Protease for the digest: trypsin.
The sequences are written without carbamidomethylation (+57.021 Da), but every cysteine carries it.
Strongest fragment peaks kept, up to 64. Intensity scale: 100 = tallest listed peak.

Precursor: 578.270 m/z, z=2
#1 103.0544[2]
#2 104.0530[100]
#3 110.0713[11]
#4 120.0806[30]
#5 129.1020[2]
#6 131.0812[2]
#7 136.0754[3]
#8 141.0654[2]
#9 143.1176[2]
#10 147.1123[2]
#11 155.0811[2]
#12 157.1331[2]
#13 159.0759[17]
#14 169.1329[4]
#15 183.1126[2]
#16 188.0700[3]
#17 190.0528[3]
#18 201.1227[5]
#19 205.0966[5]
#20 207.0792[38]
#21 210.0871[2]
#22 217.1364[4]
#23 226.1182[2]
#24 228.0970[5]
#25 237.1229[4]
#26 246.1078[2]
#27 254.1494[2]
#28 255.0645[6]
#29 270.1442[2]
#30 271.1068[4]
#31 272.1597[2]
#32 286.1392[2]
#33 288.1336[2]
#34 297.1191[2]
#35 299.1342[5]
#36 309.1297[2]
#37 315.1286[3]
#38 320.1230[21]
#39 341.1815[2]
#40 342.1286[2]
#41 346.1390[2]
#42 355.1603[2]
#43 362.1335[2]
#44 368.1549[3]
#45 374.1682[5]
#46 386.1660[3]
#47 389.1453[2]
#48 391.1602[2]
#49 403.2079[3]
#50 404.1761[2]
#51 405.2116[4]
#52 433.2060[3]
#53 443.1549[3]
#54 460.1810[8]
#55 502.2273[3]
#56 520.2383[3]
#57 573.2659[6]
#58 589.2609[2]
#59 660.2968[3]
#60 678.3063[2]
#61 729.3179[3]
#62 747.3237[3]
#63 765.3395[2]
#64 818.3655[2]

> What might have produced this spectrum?
FGDLSSASAIMG, probability 0.99

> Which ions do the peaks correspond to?
imm. M = 104.0530; y2 = 207.0792; imm. F = 120.0806; b3 = 320.1230; int SA = 159.0759; int LS = 201.1227; int SSA-H2O = 228.0970; b2 = 205.0966; a4 = 405.2116; b5 = 520.2383; b7-H2O = 660.2968; b4 = 433.2060; b8-H2O = 747.3237; b5-H2O = 502.2273; int SA-CO = 131.0812; int SA-H2O = 141.0654; int SAI = 272.1597; b9-H2O = 818.3655; int LS-H2O = 183.1126; int SSA = 246.1078; b8 = 765.3395; int SAI-H2O = 254.1494; b7 = 678.3063; int GDL = 286.1392; b6-H2O = 589.2609

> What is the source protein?
Hemoglobin subunit beta-2 (P11517), residues 46 to 57; number of other genes with the same peptide: 2.